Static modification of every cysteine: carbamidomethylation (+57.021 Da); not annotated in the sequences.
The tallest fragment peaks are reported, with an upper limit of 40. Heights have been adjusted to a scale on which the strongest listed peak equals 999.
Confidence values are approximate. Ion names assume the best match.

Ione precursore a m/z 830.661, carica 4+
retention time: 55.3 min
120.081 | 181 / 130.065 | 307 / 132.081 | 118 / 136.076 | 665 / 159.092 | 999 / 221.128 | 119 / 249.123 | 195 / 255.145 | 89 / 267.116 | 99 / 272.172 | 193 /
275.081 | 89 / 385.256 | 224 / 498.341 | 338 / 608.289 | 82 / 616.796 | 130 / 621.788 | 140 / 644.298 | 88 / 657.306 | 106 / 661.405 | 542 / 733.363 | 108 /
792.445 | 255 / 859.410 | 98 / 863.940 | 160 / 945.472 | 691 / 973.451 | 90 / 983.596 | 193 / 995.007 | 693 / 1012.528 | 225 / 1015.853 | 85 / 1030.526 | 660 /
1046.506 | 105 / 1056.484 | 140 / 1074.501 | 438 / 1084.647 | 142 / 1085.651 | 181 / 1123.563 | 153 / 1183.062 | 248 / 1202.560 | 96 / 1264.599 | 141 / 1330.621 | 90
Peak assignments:
272.172  y2+
385.256  y3+
498.341  y4+
661.405  y5+
792.445  y6+
1012.528  y8+
863.940  y14++
945.472  y15++
995.007  y16++
1030.526  y17++
1123.563  y18++
1015.853  y26+++
275.081  b2+
859.410  b7+
973.451  b9+
1074.501  b10+
1183.062  b21++
1264.599  b22++
255.145  y2-NH3+
1056.484  b10-H2O+
621.788  b11-H2O++
657.306  b12-H2O++
1046.506  a10+
120.081  immonium F
136.076  immonium Y
159.092  immonium W
Sequence: CNSIRVEGGTWAVYERPNFAGYMYILPR 0.99
Calculated mass: 3318.6067 Da | Backbone bonds with an ion: 15 of 27 | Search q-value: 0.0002

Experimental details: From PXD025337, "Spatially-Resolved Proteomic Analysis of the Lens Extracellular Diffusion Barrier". Material from Bos taurus was analysed. Sample details: material: lens cortex (laser capture microdissected). enzyme=trypsin. Acquisition: HCD on Q Exactive Plus.